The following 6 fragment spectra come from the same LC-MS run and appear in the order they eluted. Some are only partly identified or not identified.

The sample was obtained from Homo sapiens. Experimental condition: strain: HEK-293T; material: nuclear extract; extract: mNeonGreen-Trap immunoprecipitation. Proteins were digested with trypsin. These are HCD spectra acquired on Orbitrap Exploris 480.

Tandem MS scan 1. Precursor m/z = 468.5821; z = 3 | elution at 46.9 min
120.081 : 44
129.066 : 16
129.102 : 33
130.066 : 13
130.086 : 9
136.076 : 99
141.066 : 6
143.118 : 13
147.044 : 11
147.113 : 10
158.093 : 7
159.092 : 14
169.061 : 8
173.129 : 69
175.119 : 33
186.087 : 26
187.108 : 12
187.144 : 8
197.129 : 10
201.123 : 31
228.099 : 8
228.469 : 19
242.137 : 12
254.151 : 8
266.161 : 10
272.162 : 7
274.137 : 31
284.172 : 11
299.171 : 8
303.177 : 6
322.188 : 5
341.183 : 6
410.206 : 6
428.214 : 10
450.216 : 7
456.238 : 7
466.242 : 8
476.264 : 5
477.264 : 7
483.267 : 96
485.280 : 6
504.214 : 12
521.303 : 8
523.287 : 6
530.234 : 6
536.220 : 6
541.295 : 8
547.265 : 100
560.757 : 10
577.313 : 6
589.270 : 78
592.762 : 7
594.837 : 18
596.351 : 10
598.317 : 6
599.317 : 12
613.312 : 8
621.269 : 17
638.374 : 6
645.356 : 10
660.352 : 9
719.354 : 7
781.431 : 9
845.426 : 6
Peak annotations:
m/z 175.119: y1
m/z 303.177: y2
m/z 450.216: y3
m/z 547.265: y4
m/z 274.137: y4^2
m/z 660.352: y5
m/z 845.426: y7
m/z 523.287: y9^2
m/z 201.123: b2
m/z 272.162: b3
m/z 158.093: y1-NH3
m/z 483.267: y4-CH4SO
m/z 530.234: y4-NH3
m/z 242.137: y4-CH4SO^2
m/z 596.351: y5-CH4SO
m/z 781.431: y7-CH4SO
m/z 254.151: b3-H2O
m/z 341.183: b4-H2O
m/z 428.214: b5-H2O
m/z 541.295: b6-H2O
m/z 598.317: b7-H2O
m/z 173.129: a2
m/z 299.171: internal-LGQ
Matches:
#1 TVASSLGQIPM[+15.9949]QR, 0.99
Modifications: oxidation on M11
Precursor error: +0.4 ppm
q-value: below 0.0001
Observed mass: 1402.724 Da
Order taken from the database: T1-V2, S5-L6, G7-Q8

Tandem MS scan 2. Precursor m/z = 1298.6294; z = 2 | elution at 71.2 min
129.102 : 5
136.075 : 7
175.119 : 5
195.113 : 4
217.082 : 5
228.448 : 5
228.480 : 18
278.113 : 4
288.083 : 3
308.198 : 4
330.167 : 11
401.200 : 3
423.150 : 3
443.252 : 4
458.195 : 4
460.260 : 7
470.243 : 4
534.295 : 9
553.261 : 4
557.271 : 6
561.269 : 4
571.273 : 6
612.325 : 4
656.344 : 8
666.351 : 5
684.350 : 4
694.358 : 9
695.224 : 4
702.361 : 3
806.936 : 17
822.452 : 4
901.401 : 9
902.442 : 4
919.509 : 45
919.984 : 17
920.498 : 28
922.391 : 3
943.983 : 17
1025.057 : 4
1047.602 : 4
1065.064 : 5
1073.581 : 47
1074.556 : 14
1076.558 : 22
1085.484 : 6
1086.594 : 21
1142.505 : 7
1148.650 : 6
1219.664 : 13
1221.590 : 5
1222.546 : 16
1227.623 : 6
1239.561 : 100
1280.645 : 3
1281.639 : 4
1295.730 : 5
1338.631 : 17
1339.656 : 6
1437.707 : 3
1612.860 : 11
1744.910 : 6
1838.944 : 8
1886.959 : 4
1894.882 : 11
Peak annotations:
m/z 561.269: y5
m/z 901.401: y8
m/z 1085.484: y10
m/z 1142.505: y11
m/z 1239.561: y12
m/z 1338.631: y13
m/z 1437.707: y14
m/z 1894.882: y18
m/z 217.082: b2
m/z 330.167: b3
m/z 443.252: b4
m/z 702.361: b7
m/z 129.102: y1-H2O
m/z 1222.546: y12-NH3
m/z 684.350: b7-H2O
m/z 557.271: internal-PSSWV
m/z 656.344: internal-PSSWVV
Matches:
#1 SEIISTAPSSWVVPGPSPNEENNGK, 0.90
Modifications: none
Precursor error: -0.4 ppm
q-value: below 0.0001
Observed mass: 2595.244 Da
Order taken from the database: S1-E2, S5-A7, P8-W11, P16-S17, P18-E20, E21-K25

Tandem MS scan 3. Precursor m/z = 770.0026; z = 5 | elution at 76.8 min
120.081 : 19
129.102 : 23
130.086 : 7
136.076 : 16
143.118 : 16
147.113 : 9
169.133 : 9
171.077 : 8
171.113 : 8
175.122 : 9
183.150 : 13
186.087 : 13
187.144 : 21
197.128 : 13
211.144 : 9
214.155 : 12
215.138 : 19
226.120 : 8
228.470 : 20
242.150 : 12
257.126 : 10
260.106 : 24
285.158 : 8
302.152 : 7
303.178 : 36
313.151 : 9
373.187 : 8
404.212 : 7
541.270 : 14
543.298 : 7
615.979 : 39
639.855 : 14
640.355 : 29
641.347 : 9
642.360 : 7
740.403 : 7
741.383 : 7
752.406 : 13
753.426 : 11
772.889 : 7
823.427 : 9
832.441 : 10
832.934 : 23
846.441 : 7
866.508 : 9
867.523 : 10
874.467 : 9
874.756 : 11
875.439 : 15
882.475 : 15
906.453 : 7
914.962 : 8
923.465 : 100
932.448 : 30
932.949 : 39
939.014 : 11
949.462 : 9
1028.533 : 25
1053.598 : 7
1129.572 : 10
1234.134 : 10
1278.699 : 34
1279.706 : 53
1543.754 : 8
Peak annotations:
m/z 303.178: y2
m/z 923.465: y15^2
m/z 615.979: y15^3
m/z 1028.533: y17^2
m/z 1234.134: y21^2
m/z 215.138: b2
m/z 1129.572: b11
m/z 197.128: b2-H2O
m/z 741.383: b8-NH3
m/z 187.144: a2
m/z 285.158: internal-GVQ
m/z 120.081: F immonium
Matches:
#1 LTSTAGVQEELHLPLNSPLPGSELTKEPFRWDQR, 0.60
Observed mass: 3844.977 Da
Likely co-fragmented peptide: GIMQLVGQAEPESVLLVHGEAK (3+), giving y1 147.113, b2 171.113, b3 302.152, y4 404.212, y5 541.270, b5 543.298, b6 642.360, y7 753.426, y8 866.508, y12 1278.699

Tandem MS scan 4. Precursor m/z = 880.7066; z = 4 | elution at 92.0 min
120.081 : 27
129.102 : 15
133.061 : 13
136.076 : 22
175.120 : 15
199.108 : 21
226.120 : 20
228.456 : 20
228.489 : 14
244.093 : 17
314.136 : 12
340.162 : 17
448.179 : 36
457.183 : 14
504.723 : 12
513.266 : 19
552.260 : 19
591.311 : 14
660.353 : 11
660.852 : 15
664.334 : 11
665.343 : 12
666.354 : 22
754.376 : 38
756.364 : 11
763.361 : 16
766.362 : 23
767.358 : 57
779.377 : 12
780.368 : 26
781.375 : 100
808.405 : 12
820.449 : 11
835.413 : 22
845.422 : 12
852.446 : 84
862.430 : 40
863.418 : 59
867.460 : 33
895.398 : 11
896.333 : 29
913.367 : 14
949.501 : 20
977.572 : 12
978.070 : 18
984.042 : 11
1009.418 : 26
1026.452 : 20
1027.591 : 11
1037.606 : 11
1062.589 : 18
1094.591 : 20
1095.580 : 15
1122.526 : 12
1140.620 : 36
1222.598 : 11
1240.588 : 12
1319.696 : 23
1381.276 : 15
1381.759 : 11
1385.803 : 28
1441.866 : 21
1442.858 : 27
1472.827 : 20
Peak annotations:
m/z 820.449: y7
m/z 949.501: y8
m/z 1062.589: y9
m/z 1385.803: y12
m/z 1472.827: y13
m/z 984.042: y17^2
m/z 1140.620: y20^2
m/z 913.367: b9
m/z 457.183: b9^2
m/z 1026.452: b10
m/z 1240.588: b12
m/z 129.102: y1-H2O
m/z 896.333: b9-NH3
m/z 448.179: b9-H2O^2
m/z 1009.418: b10-NH3
m/z 504.723: b10-H2O^2
m/z 1122.526: b11-NH3
m/z 314.136: internal-PES
m/z 120.081: F immonium
Matches:
#1 QSSDSHGVDILTPESPIFHSPILLEENGLFLK, 0.90
Modifications: none
Precursor error: +1.1 ppm
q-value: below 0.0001
Observed mass: 3518.797 Da
Order taken from the database: Q1-D9, L11-T12, P13-S15, P16-H19, P21-L23, E26-K32

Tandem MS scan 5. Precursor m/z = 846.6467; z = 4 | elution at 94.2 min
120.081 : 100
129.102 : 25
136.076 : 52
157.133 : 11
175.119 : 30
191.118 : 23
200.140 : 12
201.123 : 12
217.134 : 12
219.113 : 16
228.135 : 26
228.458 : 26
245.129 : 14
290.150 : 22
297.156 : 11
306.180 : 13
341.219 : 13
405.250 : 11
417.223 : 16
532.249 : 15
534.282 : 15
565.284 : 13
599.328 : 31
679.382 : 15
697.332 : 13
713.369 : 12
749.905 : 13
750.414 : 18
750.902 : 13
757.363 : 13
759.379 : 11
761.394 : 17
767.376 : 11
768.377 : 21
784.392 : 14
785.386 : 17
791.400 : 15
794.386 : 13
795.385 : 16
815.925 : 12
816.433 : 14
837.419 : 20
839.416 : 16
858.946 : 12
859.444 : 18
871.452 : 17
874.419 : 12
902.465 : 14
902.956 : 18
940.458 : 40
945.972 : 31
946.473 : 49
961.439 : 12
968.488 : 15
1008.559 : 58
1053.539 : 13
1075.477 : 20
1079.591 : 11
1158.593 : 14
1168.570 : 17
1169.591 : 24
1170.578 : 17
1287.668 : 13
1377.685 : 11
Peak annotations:
m/z 175.119: y1
m/z 417.223: y4
m/z 532.249: y5
m/z 759.379: y7
m/z 961.439: y9
m/z 1075.477: y10
m/z 784.392: b7
m/z 120.081: F immonium
Matches:
#1 QLADLENLAFVTDGNFDSASSLNSDNLDAGNR, 0.90
Modifications: none
Precursor error: +0.8 ppm
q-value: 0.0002
Observed mass: 3382.558 Da
Order taken from the database: Q1-N7, L8-L22, S24-D25, N26-L27, A29-N31

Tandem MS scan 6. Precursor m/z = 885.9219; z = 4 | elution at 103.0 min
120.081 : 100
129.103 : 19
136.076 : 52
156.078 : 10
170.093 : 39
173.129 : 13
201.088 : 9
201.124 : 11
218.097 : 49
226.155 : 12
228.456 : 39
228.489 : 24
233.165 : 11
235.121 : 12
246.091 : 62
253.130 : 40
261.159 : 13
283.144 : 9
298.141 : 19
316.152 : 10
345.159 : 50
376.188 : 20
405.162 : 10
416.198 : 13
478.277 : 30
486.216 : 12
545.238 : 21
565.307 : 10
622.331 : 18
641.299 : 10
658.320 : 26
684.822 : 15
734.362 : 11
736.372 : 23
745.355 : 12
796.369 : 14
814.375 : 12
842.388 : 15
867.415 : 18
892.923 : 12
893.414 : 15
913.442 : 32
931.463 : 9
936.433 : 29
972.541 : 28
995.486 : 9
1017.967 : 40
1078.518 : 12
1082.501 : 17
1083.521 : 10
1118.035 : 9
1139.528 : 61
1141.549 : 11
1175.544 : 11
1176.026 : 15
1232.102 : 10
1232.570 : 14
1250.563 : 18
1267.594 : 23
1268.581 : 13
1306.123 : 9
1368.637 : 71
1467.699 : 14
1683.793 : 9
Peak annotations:
m/z 156.078: y1
m/z 253.130: y2
m/z 478.277: y4
m/z 565.307: y5
m/z 622.331: y6
m/z 736.372: y7
m/z 867.415: y8
m/z 995.486: y9
m/z 1082.501: y10
m/z 1139.528: y11
m/z 1267.594: y12
m/z 1368.637: y13
m/z 684.822: y13^2
m/z 1467.699: y14
m/z 734.362: y14^2
m/z 1683.793: y16
m/z 842.388: y16^2
m/z 892.923: y17^2
m/z 936.433: y18^2
m/z 1017.967: y19^2
m/z 1118.035: y21^2
m/z 1175.544: y22^2
m/z 246.091: b2
m/z 345.159: b3
m/z 416.198: b4
m/z 545.238: b5
m/z 658.320: b6
m/z 745.355: b7
m/z 931.463: b9
m/z 1078.518: b10
m/z 235.121: y2-H2O
m/z 1250.563: y12-NH3
m/z 641.299: b6-NH3
m/z 814.375: b8-H2O
m/z 913.442: b9-H2O
m/z 218.097: a2
m/z 173.129: internal-LS-CO
m/z 201.088: internal-AE
m/z 201.124: internal-LS
m/z 226.155: internal-PK
m/z 233.165: internal-FL-CO
m/z 261.159: internal-FL
m/z 298.141: internal-LDS-H2O
m/z 316.152: internal-LDS
m/z 376.188: internal-FLD
m/z 405.162: internal-STDT
m/z 120.081: F immonium
m/z 136.076: Y immonium
Matches:
#1 NMVAELSSVFLDSLYSTDTVTQGSQMNGSPKPH, 0.99
Modifications: none
Precursor error: +1.0 ppm
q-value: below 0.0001
Observed mass: 3539.658 Da
Order taken from the database: N1-M2, S8-V9, S13-L14, D18-T19, P30-K31